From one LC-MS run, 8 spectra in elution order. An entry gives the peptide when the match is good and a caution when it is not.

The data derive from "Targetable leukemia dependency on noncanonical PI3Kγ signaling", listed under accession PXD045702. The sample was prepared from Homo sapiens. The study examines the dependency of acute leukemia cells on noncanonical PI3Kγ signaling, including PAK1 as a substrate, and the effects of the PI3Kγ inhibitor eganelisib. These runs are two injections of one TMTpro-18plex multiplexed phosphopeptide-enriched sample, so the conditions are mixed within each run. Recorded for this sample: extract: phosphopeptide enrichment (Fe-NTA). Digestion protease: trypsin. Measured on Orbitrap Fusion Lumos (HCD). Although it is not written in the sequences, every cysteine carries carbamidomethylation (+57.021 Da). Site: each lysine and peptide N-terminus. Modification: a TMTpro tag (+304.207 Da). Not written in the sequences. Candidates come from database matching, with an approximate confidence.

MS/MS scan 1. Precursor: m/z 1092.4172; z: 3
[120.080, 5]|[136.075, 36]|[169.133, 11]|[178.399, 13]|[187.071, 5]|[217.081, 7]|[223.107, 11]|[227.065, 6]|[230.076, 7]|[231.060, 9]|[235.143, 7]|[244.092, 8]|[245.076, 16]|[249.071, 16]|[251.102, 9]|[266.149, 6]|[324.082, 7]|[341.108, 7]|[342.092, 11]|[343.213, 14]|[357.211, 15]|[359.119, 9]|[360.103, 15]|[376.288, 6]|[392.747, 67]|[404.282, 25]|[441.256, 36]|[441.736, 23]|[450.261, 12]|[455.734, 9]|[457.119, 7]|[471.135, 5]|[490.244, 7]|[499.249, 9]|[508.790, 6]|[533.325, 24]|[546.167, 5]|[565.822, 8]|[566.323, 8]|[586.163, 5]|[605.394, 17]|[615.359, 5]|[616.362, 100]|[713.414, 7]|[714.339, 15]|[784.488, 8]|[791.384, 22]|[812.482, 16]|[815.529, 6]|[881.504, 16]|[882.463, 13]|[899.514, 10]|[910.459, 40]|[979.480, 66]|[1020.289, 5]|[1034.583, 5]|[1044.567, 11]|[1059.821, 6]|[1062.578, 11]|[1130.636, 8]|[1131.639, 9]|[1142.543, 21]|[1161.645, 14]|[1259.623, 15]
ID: VET(+79.97)PVSYVGEDDEEDDDFNENDEDD [90%]
Calculated mass: 3274.2319 Da | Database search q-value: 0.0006 | From protein: Transcription factor Dp-1 (TFDP1, Q14186)
Labelled peaks: 120.080 is imm F, 136.075 is imm Y, 187.071 is int(GE), 217.081 is int(ED-CO), 223.107 is int(SY-CO), 227.065 is int(ED-H2O), 230.076 is int(ND), 231.060 is y2-H2O, 244.092 is int(NE), 245.076 is int(ED), 249.071 is y2, 251.102 is int(SY), 341.108 is int(END-H2O), 359.119 is int(END), 360.103 is y3-H2O, 376.288 is a1, 404.282 is b1, 533.325 is b2, 616.362 is b3-H3PO4, 713.414 is b4-H3PO4, 714.339 is b3, 812.482 is b5-H3PO4, 882.463 is a5, 899.514 is b6-H3PO4, 910.459 is b5, 979.480 is b6-H2O, 1062.578 is b7-H3PO4, 1142.543 is b7-H2O, 1161.645 is b8-H3PO4, 1259.623 is b8

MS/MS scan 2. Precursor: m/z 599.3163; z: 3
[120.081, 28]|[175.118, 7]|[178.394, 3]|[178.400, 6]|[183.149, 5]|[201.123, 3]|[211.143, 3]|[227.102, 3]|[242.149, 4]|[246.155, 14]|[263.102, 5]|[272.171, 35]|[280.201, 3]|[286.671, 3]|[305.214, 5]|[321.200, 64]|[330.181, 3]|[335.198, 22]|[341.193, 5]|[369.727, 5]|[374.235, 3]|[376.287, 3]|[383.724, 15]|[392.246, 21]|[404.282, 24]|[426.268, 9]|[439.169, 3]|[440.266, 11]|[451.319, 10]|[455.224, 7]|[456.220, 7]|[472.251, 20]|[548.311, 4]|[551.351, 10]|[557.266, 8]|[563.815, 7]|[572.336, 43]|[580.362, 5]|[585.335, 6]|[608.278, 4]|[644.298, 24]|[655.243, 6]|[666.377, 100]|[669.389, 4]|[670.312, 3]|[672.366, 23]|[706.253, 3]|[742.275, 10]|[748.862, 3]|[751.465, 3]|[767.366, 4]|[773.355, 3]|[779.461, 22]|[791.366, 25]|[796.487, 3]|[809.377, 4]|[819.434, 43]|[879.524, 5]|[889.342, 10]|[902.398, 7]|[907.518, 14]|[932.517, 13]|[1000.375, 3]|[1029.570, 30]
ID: SPT(+79.97)PPLFSLPEAR [95%]; S(+79.97)PTPPLFSLPEAR [5%]
These differ only in where the modification sits.
Calculated mass: 1794.9242 Da | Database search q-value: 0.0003 | From protein: THO complex subunit 1 (THOC1, Q96FV9)
Labelled peaks, taking the likeliest candidate: 120.081 is imm F, 175.118 is y1, 246.155 is y2, 305.214 is intact tag, 392.246 is b1, 455.224 is y4-NH3, 472.251 is y4, 563.815 is y10^2+, 572.336 is b3-H3PO4, 585.335 is y5, 669.389 is b4-H3PO4, 670.312 is b3, 672.366 is y6, 767.366 is b4, 819.434 is y7, 879.524 is b6-H3PO4, 932.517 is y8, 1029.570 is y9

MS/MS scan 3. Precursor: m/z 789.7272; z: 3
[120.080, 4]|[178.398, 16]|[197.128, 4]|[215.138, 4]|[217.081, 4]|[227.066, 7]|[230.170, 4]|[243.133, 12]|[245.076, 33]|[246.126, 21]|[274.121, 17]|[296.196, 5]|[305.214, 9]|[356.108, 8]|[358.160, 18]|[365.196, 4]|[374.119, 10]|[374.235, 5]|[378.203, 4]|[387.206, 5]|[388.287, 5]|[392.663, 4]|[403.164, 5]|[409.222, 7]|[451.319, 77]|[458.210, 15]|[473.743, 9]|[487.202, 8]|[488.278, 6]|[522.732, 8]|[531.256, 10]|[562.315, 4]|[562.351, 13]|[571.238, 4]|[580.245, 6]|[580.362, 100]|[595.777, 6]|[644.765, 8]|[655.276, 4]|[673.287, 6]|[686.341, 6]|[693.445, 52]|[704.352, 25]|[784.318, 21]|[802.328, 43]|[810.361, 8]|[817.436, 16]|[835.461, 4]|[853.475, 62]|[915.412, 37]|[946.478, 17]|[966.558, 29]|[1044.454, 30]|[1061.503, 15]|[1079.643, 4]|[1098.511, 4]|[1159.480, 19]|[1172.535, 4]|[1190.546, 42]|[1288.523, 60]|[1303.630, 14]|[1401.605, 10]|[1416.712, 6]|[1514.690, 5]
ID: S(+79.97)NSELEDEILCLEK [99%]
Calculated mass: 2366.1574 Da | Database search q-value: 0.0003
Labelled peaks: 215.138 is int(EL-CO), 217.081 is int(SE), 227.066 is int(ED-H2O), 243.133 is int(EL), 245.076 is int(ED), 246.126 is int(LC-CO), 274.121 is int(LC), 305.214 is intact tag, 356.108 is int(EDE-H2O), 358.160 is int(LED), 374.119 is int(EDE), 387.206 is int(ILC), 403.164 is int(CLE), 451.319 is y1, 487.202 is int(ELED), 488.278 is b2-H3PO4, 562.351 is y2-H2O, 580.362 is y2, 655.276 is b3-H2O, 673.287 is b3, 693.445 is y3, 704.352 is b4-H3PO4, 784.318 is b4-H2O, 802.328 is b4, 817.436 is b5-H3PO4, 835.461 is y4-H2O, 853.475 is y4, 915.412 is b5, 946.478 is b6-H3PO4, 966.558 is y5, 1044.454 is b6, 1061.503 is b7-H3PO4, 1079.643 is y6, 1159.480 is b7, 1190.546 is b8-H3PO4, 1288.523 is b8, 1303.630 is b9-H3PO4, 1401.605 is b9, 1416.712 is b10-H3PO4, 1514.690 is b10

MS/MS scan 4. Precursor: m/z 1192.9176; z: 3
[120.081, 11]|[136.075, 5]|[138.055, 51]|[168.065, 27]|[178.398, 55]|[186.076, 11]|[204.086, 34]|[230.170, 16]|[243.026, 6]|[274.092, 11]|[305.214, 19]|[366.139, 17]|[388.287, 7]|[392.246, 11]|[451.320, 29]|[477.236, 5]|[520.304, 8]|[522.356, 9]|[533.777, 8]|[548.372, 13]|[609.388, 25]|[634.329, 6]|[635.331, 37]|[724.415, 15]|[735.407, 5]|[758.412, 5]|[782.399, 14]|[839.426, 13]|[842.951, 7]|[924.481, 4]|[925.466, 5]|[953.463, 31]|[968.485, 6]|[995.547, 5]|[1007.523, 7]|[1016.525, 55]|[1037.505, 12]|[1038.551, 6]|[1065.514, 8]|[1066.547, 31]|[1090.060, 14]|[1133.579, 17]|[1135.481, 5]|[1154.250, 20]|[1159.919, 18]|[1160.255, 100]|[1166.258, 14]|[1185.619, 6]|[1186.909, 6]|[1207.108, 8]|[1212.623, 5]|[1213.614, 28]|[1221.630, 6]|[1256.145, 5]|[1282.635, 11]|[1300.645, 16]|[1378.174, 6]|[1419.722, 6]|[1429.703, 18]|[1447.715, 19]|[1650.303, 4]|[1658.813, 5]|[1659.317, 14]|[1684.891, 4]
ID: SQDFGNLFSFPSYSQKS(+79.97)EDDSAK [99%]
Calculated mass: 3575.7279 Da | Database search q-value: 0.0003 | From protein: DNA topoisomerase 2-beta (TOP2B, Q02880)
Labelled peaks: 120.081 is imm F, 136.075 is imm Y, 305.214 is intact tag, 392.246 is b1, 451.320 is y1, 520.304 is b2, 522.356 is y2, 609.388 is y3, 635.331 is b3, 724.415 is y4, 735.407 is y8-H3PO4^2+, 782.399 is b4, 839.426 is b5, 842.951 is y10-H3PO4^2+, 924.481 is y11-H3PO4^2+, 925.466 is a6, 953.463 is b6, 968.485 is y6, 995.547 is int(PSYSQK), 1016.525 is y13-H3PO4^2+, 1037.505 is y7-H3PO4, 1038.551 is a7, 1065.514 is y13^2+, 1066.547 is b7, 1090.060 is y14-H3PO4^2+, 1133.579 is y15-H3PO4^2+, 1135.481 is y7, 1160.255 is precursor-H3PO4^3+, 1185.619 is a8, 1186.909 is precursor-H2O^3+, 1207.108 is y16-H3PO4^2+, 1212.623 is b16-H2O^2+, 1213.614 is b8, 1221.630 is b16^2+, 1256.145 is b17-H3PO4^2+, 1282.635 is b9-H2O, 1300.645 is b9, 1378.174 is b19-H3PO4^2+, 1419.722 is a10, 1429.703 is b10-H2O, 1447.715 is b10, 1684.891 is y10-H3PO4

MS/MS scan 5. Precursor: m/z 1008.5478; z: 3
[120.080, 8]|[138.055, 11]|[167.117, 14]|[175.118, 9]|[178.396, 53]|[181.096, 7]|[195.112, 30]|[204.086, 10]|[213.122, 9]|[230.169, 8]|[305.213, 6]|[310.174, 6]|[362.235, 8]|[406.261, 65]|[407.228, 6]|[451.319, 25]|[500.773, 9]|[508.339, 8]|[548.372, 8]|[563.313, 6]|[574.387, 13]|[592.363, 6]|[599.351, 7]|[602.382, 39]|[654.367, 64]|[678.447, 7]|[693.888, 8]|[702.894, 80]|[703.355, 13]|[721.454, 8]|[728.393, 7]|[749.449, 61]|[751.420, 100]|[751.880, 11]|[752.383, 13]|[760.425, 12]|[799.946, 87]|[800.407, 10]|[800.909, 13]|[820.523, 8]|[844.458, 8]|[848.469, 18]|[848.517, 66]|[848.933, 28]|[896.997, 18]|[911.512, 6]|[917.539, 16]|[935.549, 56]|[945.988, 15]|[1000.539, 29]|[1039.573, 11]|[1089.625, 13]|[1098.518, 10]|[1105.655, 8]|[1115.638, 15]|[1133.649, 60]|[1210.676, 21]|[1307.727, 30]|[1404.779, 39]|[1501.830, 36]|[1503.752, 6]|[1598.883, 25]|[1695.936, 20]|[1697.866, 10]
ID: TPVFVSPTPPPPPPPLPSALS(+79.97)TSSLR [60%]; TPVFVSPTPPPPPPPLPS(+79.97)ALSTSSLR [35%]
These differ only in where the modification sits.
From protein: Actin-binding protein WASF1 (WASF1, Q92558)
Labelled peaks, taking the likeliest candidate: 120.080 is imm F, 167.117 is int(PP-CO), 175.118 is y1, 195.112 is int(PP), 305.213 is intact tag, 406.261 is b1, 500.773 is y10-H3PO4^2+, 563.313 is y5, 574.387 is a3, 599.351 is int(PPPPPL), 602.382 is b3, 654.367 is y13-H3PO4^2+, 702.894 is y14-H3PO4^2+, 703.355 is y13^2+, 721.454 is a4, 749.449 is b4, 751.420 is y15-H3PO4^2+, 751.880 is y14^2+, 752.383 is y14^2+ isotope, 799.946 is y16-H3PO4^2+, 800.407 is y15^2+, 800.909 is y15^2+ isotope, 820.523 is a5, 848.469 is y17-H3PO4^2+, 848.517 is b5, 848.933 is y16^2+, 896.997 is y18-H3PO4^2+, 917.539 is b6-H2O, 935.549 is b6, 945.988 is y18^2+, 1000.539 is y10-H3PO4, 1039.573 is y21-H3PO4^2+, 1098.518 is y10, 1105.655 is a8, 1115.638 is b8-H2O, 1133.649 is b8, 1210.676 is y12-H3PO4, 1307.727 is y13-H3PO4, 1404.779 is y14-H3PO4, 1501.830 is y15-H3PO4, 1598.883 is y16-H3PO4, 1695.936 is y17-H3PO4

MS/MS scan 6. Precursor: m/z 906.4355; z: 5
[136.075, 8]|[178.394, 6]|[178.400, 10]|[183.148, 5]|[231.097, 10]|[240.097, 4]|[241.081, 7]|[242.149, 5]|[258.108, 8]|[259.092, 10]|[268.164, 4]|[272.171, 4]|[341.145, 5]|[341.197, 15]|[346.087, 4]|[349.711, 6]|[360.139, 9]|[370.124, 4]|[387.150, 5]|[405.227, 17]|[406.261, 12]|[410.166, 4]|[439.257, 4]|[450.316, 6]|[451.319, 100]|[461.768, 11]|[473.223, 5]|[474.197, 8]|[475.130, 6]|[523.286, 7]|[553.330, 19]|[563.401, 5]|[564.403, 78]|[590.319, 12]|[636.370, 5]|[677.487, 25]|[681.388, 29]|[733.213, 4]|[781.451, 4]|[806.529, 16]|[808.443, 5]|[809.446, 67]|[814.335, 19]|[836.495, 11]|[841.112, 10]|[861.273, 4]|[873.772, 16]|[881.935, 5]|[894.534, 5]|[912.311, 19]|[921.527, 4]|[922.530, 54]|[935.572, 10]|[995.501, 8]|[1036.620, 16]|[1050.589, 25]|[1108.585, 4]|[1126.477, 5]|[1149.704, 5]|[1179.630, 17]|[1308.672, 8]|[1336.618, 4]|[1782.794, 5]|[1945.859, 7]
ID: TFQQIQEEEDDDYPGSYS(+79.97)PQDPSAGPLLTEELIK [75%]; TFQQIQEEEDDDYPGS(+79.97)YSPQDPSAGPLLTEELIK [20%]
These differ only in where the modification sits.
From protein: Regulation of nuclear pre-mRNA domain-containing protein 1B (RPRD1B, Q9NQG5)
Labelled peaks, taking the likeliest candidate: 136.075 is imm Y, 231.097 is int(TE), 240.097 is int(QE-H2O), 241.081 is int(EE-H2O), 242.149 is int(QI), 258.108 is int(QE), 259.092 is int(EE), 268.164 is int(GPL), 341.145 is int(PQD), 346.087 is int(DDD), 360.139 is int(TEE), 387.150 is int(QEE), 406.261 is b1, 451.319 is y1, 473.223 is int(LTEE), 475.130 is int(EDDD), 523.286 is int(PSAGPL), 553.330 is b2, 564.403 is y2, 677.487 is y3, 681.388 is b3, 781.451 is a4, 806.529 is y4, 809.446 is b4, 836.495 is y13^2+, 894.534 is a5, 922.530 is b5, 935.572 is y5, 1036.620 is y6, 1050.589 is b6, 1149.704 is y7, 1179.630 is b7, 1308.672 is b8, 1782.794 is b12, 1945.859 is b13

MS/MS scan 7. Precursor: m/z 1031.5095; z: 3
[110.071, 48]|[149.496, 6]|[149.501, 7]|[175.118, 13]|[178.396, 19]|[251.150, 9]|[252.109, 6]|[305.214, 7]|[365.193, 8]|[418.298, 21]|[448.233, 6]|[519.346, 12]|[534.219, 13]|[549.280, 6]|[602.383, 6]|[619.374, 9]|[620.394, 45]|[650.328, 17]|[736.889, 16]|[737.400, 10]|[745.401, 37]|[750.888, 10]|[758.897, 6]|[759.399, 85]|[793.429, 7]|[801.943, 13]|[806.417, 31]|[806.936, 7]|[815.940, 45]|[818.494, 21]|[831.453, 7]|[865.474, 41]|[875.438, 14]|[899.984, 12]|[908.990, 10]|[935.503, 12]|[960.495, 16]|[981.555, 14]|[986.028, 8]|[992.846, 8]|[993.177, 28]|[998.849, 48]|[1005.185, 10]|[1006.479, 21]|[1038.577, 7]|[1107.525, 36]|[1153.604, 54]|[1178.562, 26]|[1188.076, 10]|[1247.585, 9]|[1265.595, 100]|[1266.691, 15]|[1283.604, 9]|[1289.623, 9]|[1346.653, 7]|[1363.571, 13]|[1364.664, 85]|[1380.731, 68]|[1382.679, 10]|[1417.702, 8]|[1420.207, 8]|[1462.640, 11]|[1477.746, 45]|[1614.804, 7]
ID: LTTPTYGDLNHLVSATMS(+79.97)GVTTCLR [99%]
Calculated mass: 3091.5044 Da | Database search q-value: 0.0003
Labelled peaks: 110.071 is imm H, 175.118 is y1, 251.150 is int(HL), 252.109 is int(NH), 305.214 is intact tag, 365.193 is int(LNH), 418.298 is b1, 448.233 is y3, 519.346 is b2, 534.219 is int(PTYGD), 549.280 is y4, 602.383 is b3-H2O, 620.394 is b3, 650.328 is y5, 750.888 is b11-NH3^2+, 759.399 is b11^2+, 806.417 is y7, 806.936 is b12-H2O^2+, 815.940 is b12^2+, 818.494 is b5, 865.474 is b13^2+, 875.438 is y8-H3PO4, 899.984 is b14-H2O^2+, 908.990 is b14^2+, 935.503 is b15-H2O^2+, 981.555 is b6, 986.028 is b16-H2O^2+, 998.849 is precursor-H3PO4^3+, 1006.479 is y9-H3PO4, 1038.577 is b7, 1107.525 is y10-H3PO4, 1153.604 is b8, 1178.562 is y11-H3PO4, 1188.076 is y22-H3PO4^2+, 1265.595 is y12-H3PO4, 1266.691 is b9, 1363.571 is y12, 1364.664 is y13-H3PO4, 1380.731 is b10, 1462.640 is y13, 1477.746 is y14-H3PO4, 1614.804 is y15-H3PO4

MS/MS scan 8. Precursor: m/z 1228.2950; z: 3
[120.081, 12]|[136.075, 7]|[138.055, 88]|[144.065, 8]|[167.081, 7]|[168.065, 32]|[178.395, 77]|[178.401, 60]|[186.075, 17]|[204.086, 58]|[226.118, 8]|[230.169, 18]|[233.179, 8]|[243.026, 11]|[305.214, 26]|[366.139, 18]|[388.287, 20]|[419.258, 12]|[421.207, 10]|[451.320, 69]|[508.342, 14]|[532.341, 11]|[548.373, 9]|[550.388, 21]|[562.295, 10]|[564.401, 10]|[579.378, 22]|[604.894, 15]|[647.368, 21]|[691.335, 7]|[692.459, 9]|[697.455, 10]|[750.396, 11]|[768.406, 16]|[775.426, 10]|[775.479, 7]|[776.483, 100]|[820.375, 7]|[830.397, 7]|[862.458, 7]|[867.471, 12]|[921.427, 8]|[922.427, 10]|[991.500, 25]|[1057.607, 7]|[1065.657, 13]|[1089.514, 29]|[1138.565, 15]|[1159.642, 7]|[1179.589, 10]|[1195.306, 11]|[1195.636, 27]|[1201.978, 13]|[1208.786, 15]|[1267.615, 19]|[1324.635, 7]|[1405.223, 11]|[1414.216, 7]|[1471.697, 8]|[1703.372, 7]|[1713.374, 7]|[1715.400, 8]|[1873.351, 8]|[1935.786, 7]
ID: NIDQSEFEGFSFVNS(+79.97)EFLKPEVK [50%]; NIDQSEFEGFS(+79.97)FVNSEFLKPEVK [50%]
These differ only in where the modification sits.
From protein: Isoform Beta-II of Protein kinase C beta type (PRKCB, P05771-2)
Labelled peaks, taking the likeliest candidate: 120.081 is imm F, 305.214 is intact tag, 419.258 is b1, 451.320 is y1, 532.341 is b2, 550.388 is y2, 604.894 is y5^2+, 647.368 is b3, 775.426 is b4, 776.483 is y4, 862.458 is b5, 991.500 is b6, 1057.607 is y13-H3PO4^2+, 1138.565 is b7, 1195.636 is precursor-H3PO4^3+, 1208.786 is y5, 1267.615 is b8, 1324.635 is b9, 1405.223 is b19-H3PO4^2+, 1471.697 is b10